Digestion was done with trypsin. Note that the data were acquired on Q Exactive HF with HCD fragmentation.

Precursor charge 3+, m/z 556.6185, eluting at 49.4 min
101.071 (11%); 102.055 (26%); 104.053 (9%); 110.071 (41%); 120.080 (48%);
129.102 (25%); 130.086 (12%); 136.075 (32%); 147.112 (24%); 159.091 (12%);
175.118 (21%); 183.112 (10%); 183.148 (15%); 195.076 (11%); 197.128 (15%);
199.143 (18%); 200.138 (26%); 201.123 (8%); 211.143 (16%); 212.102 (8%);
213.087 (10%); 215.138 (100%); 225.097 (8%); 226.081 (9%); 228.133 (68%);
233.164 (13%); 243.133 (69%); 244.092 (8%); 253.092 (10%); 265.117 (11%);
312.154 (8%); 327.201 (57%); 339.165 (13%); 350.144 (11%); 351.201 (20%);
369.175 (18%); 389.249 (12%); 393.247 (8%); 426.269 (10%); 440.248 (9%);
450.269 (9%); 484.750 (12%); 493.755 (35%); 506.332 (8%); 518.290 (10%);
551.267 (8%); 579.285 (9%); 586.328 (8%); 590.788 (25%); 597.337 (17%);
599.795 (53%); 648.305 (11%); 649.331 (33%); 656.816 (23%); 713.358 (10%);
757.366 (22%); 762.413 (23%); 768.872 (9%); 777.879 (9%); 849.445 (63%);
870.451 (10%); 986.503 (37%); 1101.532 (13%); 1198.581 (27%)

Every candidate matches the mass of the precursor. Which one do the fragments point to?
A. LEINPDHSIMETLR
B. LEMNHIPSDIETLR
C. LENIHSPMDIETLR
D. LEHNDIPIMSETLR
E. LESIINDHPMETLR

Candidate A, LEINPDHSIMETLR. Matches among the b and y ions: 16 for A, 6 for B, 8 for C, 7 for D and 7 for E.

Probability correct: 0.99
Ion assignments: {"215.138": "a2", "243.133": "b2", "228.133": "internal IN", "849.445": "y7", "599.795": "y10++", "110.071": "imm H", "986.503": "y8", "493.755": "y8++", "649.331": "y5", "1198.581": "y10", "200.138": "internal IN-CO", "102.055": "imm E", "590.788": "y10-H2O++", "762.413": "y6", "656.816": "y11++", "175.118": "y1", "1101.532": "y9", "389.249": "y3", "484.750": "y8-H2O++", "350.144": "internal PDH", "648.305": "y11-NH3++", "183.112": "internal SI-H2O", "518.290": "y4", "253.092": "internal DH", "213.087": "internal PD", "713.358": "y12++", "768.872": "y13-H2O++", "777.879": "y13++", "104.053": "imm M", "225.097": "internal HS", "212.102": "internal NP", "551.267": "y9++", "201.123": "internal SI"}